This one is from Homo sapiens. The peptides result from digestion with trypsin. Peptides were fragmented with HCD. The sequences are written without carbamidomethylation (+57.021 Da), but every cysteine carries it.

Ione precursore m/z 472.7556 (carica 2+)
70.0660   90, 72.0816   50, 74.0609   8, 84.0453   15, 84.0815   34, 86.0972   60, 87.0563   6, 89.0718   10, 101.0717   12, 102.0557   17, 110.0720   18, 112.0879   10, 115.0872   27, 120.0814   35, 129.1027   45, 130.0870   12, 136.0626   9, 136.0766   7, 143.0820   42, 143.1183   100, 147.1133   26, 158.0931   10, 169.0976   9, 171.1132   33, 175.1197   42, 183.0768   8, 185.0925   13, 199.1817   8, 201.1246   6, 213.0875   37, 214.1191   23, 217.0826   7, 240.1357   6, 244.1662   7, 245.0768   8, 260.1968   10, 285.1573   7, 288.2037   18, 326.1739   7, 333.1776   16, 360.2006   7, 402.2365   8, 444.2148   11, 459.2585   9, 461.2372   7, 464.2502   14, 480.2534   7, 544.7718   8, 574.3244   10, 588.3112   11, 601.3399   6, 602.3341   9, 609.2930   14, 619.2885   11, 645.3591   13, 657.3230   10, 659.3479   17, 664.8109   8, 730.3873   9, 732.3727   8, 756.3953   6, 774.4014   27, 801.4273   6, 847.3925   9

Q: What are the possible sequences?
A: AVEALQGEK
Posterior probability: 0.99

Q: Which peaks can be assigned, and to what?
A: 72.0816 is imm. V; 84.0453 is imm. E-18; 84.0815 is imm. K-17; 86.0972 is imm. L/I; 101.0717 is imm. Q; 102.0557 is imm. E; 129.1027 is y1-18; 130.0870 is y1-17; 143.1183 is a2; 147.1133 is y1; 171.1132 is b2; 333.1776 is y3; 444.2148 is y4-17; 461.2372 is y4; 574.3244 is y5; 645.3591 is y6; 756.3953 is y7-18; 774.4014 is y7

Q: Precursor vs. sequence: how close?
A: Using the theoretical m/z of 472.7560, one obtains an error of -0.9 ppm.